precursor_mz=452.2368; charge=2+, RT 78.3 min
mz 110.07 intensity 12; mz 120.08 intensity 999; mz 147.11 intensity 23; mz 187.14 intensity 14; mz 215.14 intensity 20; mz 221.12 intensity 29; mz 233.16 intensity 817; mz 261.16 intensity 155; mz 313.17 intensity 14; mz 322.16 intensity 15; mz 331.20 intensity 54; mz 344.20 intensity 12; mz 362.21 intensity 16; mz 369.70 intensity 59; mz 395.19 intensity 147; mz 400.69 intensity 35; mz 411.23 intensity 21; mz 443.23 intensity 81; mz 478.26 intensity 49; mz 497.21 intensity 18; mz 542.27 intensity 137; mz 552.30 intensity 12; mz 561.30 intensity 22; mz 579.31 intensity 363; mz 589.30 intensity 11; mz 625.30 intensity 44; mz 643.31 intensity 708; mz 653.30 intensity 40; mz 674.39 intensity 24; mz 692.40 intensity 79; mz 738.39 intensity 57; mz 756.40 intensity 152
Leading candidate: FLTFM(ox)TK 0.99
Modified residues: oxidation on M5; Chemical formula: C43H66N8O11S; Theoretical neutral mass: 902.4572 Da; Error: +2.1 ppm; Bonds covered: 5 of 6; Precursor neutral mass: 902.459 Da; Stretches of unproven order: M5-T6
Fragment matches: 120.08 F immonium | 147.11 y1 | 215.14 internal LT | 233.16 a2 | 261.16 b2 | 322.16 y5^2 | 331.20 y3-CH4SO | 344.20 b3-H2O | 362.21 b3 | 369.70 y6-H2O^2 | 395.19 y3 | 443.23 precursor-H2O^2 | 478.26 y4-CH4SO | 497.21 internal TFM(ox)T | 542.27 y4 | 579.31 y5-CH4SO | 625.30 y5-H2O | 643.31 y5 | 692.40 y6-CH4SO | 738.39 y6-H2O | 756.40 y6

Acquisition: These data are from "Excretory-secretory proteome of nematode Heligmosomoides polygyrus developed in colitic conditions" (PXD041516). Sample source (organism): Heligmosomoides polygyrus bakeri. Sample conditions: material: excretory-secretory products; time: L4 stage (6 days post infection). Enzyme used for proteolysis: trypsin. Spectrometer: LTQ Orbitrap Elite.